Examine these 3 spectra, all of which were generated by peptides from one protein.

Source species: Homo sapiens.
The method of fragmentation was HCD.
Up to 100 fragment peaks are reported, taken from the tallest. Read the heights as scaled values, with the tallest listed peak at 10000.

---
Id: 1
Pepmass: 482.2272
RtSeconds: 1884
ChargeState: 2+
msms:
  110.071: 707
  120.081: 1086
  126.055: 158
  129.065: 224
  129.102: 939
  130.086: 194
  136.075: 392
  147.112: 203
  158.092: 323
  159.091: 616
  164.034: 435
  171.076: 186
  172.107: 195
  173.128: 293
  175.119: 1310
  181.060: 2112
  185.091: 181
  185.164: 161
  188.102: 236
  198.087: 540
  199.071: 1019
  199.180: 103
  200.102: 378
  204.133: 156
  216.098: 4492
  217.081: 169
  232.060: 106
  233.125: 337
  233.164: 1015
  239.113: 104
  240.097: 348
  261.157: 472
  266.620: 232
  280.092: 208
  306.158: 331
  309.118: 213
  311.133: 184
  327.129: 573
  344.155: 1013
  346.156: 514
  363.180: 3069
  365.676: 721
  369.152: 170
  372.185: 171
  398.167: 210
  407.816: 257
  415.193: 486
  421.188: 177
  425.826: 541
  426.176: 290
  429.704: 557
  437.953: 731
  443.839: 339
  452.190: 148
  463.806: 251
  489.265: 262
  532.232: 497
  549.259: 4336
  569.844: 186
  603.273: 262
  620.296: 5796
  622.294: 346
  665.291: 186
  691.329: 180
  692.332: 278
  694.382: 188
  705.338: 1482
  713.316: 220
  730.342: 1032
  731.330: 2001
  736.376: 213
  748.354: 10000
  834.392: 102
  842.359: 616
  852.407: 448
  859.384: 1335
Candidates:
1. SQQAWGMR (99%)
Matched peaks:
m/z 158.092: y1-NH3+
m/z 159.091: immonium W
m/z 172.107: internal QA-CO
m/z 175.119: y1+
m/z 188.102: a2+
m/z 198.087: b2-H2O+
m/z 199.071: b2-NH3+
m/z 200.102: internal QA
m/z 216.098: b2+
m/z 266.620: y4-NH3++
m/z 306.158: y2+
m/z 327.129: b3-NH3+
m/z 344.155: b3+
m/z 346.156: y3-NH3+
m/z 363.180: y3+
m/z 398.167: b4-NH3+
m/z 415.193: b4+
m/z 532.232: y4-NH3+
m/z 549.259: y4+
m/z 603.273: y5-NH3+
m/z 620.296: y5+
m/z 731.330: y6-NH3+
m/z 748.354: y6+
m/z 859.384: y7-NH3+

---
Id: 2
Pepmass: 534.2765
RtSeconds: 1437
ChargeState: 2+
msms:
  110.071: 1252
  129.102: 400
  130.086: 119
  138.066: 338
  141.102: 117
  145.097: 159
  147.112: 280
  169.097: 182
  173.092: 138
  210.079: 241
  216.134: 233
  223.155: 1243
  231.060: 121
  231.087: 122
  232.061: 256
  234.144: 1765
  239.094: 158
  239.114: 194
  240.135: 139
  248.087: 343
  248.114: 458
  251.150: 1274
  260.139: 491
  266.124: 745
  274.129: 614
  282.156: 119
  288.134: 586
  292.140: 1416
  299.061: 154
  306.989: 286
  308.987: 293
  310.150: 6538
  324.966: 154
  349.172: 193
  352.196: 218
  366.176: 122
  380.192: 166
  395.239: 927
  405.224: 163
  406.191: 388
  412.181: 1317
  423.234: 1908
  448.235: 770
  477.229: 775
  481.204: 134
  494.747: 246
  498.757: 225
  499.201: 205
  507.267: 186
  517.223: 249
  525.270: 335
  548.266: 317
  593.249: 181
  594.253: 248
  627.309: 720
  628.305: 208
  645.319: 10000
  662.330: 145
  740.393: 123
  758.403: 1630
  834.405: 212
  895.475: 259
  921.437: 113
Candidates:
1. ATHIPAAGDSK (99%)
Matched peaks:
m/z 110.071: immonium H
m/z 129.102: y1-H2O+
m/z 130.086: y1-NH3+
m/z 141.102: internal PA-CO
m/z 145.097: a2+
m/z 147.112: y1+
m/z 169.097: internal PA
m/z 173.092: b2+
m/z 216.134: y2-H2O+
m/z 223.155: internal HI-CO
m/z 234.144: y2+
m/z 239.114: internal TH
m/z 240.135: internal PAA
m/z 251.150: internal HI
m/z 266.124: y6-NH3++
m/z 282.156: a3+
m/z 292.140: b3-H2O+
m/z 310.150: b3+
m/z 349.172: y3+
m/z 352.196: internal THI
m/z 395.239: a4+
m/z 405.224: b4-H2O+
m/z 406.191: y4+
m/z 412.181: internal PAAGD
m/z 423.234: b4+
m/z 448.235: y9++
m/z 477.229: y5+
m/z 498.757: y10++
m/z 525.270: precursor-H2O++
m/z 548.266: y6+
m/z 627.309: y7-H2O+
m/z 645.319: y7+
m/z 740.393: y8-H2O+
m/z 758.403: y8+
m/z 834.405: b9+
m/z 921.437: b10+

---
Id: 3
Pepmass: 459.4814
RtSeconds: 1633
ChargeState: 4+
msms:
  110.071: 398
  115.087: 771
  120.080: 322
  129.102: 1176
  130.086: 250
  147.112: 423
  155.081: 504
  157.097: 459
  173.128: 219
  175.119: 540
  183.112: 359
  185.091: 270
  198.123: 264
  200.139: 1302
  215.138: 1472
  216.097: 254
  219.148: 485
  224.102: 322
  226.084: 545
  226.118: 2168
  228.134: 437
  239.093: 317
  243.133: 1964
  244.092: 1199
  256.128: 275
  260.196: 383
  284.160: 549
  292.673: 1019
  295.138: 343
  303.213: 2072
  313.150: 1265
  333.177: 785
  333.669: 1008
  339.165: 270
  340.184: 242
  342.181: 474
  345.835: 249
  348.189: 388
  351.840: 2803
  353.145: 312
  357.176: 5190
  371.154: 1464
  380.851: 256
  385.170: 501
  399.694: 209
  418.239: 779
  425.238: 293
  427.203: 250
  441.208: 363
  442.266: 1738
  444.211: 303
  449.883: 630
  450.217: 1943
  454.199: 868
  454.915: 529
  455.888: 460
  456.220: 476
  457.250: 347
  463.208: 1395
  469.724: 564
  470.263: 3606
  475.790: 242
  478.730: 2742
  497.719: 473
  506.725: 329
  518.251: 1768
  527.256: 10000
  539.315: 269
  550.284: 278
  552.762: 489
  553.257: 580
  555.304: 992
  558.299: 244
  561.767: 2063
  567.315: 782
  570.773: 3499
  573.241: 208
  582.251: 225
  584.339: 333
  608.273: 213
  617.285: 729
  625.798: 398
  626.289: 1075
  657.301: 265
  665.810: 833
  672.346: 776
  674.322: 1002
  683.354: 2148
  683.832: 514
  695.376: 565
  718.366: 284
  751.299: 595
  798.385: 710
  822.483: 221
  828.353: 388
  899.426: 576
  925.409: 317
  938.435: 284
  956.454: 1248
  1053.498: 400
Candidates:
1. IENLPQSPGTDQHDRK (99%)
Matched peaks:
m/z 110.071: immonium H
m/z 129.102: y1-H2O+
m/z 130.086: y1-NH3+
m/z 147.112: y1+
m/z 155.081: internal PG
m/z 157.097: internal SP-CO
m/z 185.091: internal SP
m/z 198.123: internal PQ-CO
m/z 200.139: internal NL-CO
m/z 215.138: a2+
m/z 216.097: internal QS
m/z 226.084: internal EN-H2O
m/z 226.118: internal PQ
m/z 228.134: internal NL
m/z 243.133: b2+
m/z 244.092: internal EN
m/z 256.128: internal PGT
m/z 295.138: internal PQS-H2O
m/z 303.213: y2+
m/z 313.150: internal PQS
m/z 333.177: y5-H2O++
m/z 333.669: y5-NH3++
m/z 339.165: b3-H2O+
m/z 342.181: y5++
m/z 351.840: y9+++
m/z 357.176: b3+
m/z 371.154: internal PGTD
m/z 380.851: y10+++
m/z 399.694: y6++
m/z 418.239: y3+
m/z 441.208: y7-H2O++
m/z 442.266: a4+
m/z 450.217: y7++
m/z 455.888: y12+++
m/z 456.220: y12+++ isotope
m/z 469.724: y8-H2O++
m/z 470.263: b4+
m/z 478.730: y8++
m/z 518.251: y9-H2O++
m/z 527.256: y9++
m/z 539.315: a5+
m/z 550.284: b5-NH3+
m/z 555.304: y4+
m/z 561.767: y10-H2O++
m/z 567.315: b5+
m/z 570.773: y10++
m/z 625.798: y11-H2O++
m/z 626.289: y11-NH3++
m/z 674.322: y12-H2O++
m/z 683.354: y5+
m/z 695.376: b6+
m/z 798.385: y6+
m/z 899.426: y7+
m/z 938.435: y8-H2O+
m/z 956.454: y8+
m/z 1053.498: y9+

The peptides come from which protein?
Band 4.1-like protein 5 (EPB41L5, Q9HCM4).

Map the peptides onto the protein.
ATHIPAAGDSK (30-40), SQQAWGMR (405-412), IENLPQSPGTDQHDRK (430-445).

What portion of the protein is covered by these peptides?
Residues covered: 35; residues in the protein: 733; coverage: 5%.